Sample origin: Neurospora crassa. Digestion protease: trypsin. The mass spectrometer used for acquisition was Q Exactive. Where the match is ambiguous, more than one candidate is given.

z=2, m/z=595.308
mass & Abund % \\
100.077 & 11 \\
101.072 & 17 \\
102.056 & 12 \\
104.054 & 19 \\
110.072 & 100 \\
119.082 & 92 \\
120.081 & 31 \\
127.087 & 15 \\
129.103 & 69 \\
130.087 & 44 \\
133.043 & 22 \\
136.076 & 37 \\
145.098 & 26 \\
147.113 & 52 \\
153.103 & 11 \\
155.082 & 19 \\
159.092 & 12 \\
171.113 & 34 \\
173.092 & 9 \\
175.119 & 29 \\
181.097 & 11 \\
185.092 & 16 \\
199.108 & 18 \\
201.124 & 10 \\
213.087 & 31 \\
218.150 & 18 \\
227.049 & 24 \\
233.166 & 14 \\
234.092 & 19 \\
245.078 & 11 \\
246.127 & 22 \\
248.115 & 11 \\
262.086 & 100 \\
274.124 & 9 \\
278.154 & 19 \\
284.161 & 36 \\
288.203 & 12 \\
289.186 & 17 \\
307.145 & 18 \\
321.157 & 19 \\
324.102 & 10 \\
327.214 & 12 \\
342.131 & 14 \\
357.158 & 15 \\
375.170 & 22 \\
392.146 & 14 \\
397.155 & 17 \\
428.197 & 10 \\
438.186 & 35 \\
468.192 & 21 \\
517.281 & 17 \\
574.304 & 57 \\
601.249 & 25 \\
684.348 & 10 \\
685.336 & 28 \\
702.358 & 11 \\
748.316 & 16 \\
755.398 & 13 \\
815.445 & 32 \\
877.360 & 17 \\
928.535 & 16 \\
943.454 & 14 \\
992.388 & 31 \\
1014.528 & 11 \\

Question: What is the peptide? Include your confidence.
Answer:
1) TC[Carbamidomethyl]ILQGPMAAK | 0.99

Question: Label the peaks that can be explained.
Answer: 101.072 -> imm Q, 104.054 -> imm M, 129.103 -> y1-H2O, 130.087 -> y1-NH3, 133.043 -> imm C(cam), 147.113 -> y1, 201.124 -> y2-NH3, 218.150 -> y2, 234.092 -> a2, 262.086 -> b2, 274.124 -> MAA internal, 289.186 -> y3, 357.158 -> b3-H2O, 375.170 -> b3, 517.281 -> y5, 574.304 -> y6, 685.336 -> y7-NH3, 702.358 -> y7, 815.445 -> y8, 928.535 -> y9

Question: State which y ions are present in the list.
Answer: y1, y2, y3, y5, y6, y7, y8 and y9.

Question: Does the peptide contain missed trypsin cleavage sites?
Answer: The peptide contains none.

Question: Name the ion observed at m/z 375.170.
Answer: The peak at m/z 375.170 is the ion b3, which here means the first 3 residues (TCI), charge 1+.

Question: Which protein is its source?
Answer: Fatty acid synthase subunit beta (cel-2, V5IMJ4), residues 1065 to 1075.